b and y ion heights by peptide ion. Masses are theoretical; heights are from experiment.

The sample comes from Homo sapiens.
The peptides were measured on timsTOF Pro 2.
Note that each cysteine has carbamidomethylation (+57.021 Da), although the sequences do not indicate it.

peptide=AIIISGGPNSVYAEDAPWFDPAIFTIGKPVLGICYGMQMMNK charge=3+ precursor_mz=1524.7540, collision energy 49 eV
498.3286[62] = b5, 612.3715[66] = b7
823.4672[20] = b9, 913.9428[43] = y16^2
1186.6035[39] = y21^2, 1459.2173[18] = y25^2
1507.7437[97] = y26^2, 1543.2622[18] = y27^2
1558.7748[100] = b16

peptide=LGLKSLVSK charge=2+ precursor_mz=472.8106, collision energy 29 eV
234.1448[37] = y2, 284.1969[14] = b3
333.2133[29] = y3, 412.2918[44] = b4
446.2973[31] = y4, 499.3239[72] = b5
533.3293[100] = y5, 612.4079[26] = b6
661.4243[94] = y6, 711.4763[38] = b7
774.5084[13] = y7, 798.5084[6] = b8
831.5298[6] = y8

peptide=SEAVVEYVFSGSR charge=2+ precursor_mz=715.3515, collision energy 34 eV
217.0819[17] = b2, 288.1190[56] = b3
319.1725[18] = y3, 387.1874[100] = b4
406.2045[11] = y4, 486.2558[7] = b5
553.2729[28] = y5, 615.2985[4] = b6
652.3413[26] = y6, 778.3618[13] = b7
815.4046[17] = y7, 877.4302[9] = b8
944.4472[34] = y8, 1043.5156[29] = y9
1142.5841[25] = y10, 1213.6212[6] = y11

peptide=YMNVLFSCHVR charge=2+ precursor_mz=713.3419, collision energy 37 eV
295.1111[28] = b2, 409.1540[14] = b3
411.2463[14] = y3, 508.2224[45] = b4
571.2769[30] = y4, 621.3065[14] = b5
658.3090[61] = y5, 805.3774[16] = y6
918.4614[100] = y7, 1017.5298[61] = y8
1131.5728[50] = y9, 1152.4965[18] = b9
1262.6133[43] = y10

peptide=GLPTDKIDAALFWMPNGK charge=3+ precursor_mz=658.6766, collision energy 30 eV
366.6785[24] = y6^2, 415.2299[74] = y4
440.2127[25] = y7^2, 456.2453[34] = b9^2
491.7638[23] = b10^2, 546.2704[86] = y5
548.3058[81] = b11^2, 725.4192[41] = b7
732.3497[100] = y6, 745.8948[34] = y13^2
879.4182[44] = y7, 902.4586[51] = y16^2
911.4833[41] = b9, 982.5204[41] = b10
992.5023[39] = y8, 1095.6045[44] = b11
1242.6729[46] = b12, 1249.6034[43] = y11

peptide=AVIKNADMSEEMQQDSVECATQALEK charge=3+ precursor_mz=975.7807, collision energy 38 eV
276.1554[51] = y2, 389.2395[35] = y3
412.2918[31] = b4, 460.2766[28] = y4
465.7393[32] = b9^2, 525.2502[33] = y9^2
530.2606[17] = b10^2, 588.3351[79] = y5
594.7819[46] = b11^2, 597.3719[69] = b6
660.3021[79] = b12^2, 689.3828[13] = y6
712.3988[29] = b7, 724.3314[77] = b13^2
739.8432[82] = y13^2, 760.4199[26] = y7
803.8725[29] = y14^2, 843.4393[15] = b8
845.8742[13] = b15^2, 869.3928[45] = y15^2
889.3902[27] = b16^2, 920.4506[100] = y8
930.4713[29] = b9, 938.9244[63] = b17^2
1003.4457[27] = b18^2, 1049.4932[45] = y9
1059.5139[49] = b10, 1118.9796[19] = b20^2
1148.5616[28] = y10, 1188.5565[40] = b11
1235.5936[14] = y11, 1319.5970[68] = b12
1321.5725[41] = y23^2, 1350.6206[37] = y12
1390.1146[47] = b25^2, 1447.6555[33] = b13
1478.6792[14] = y13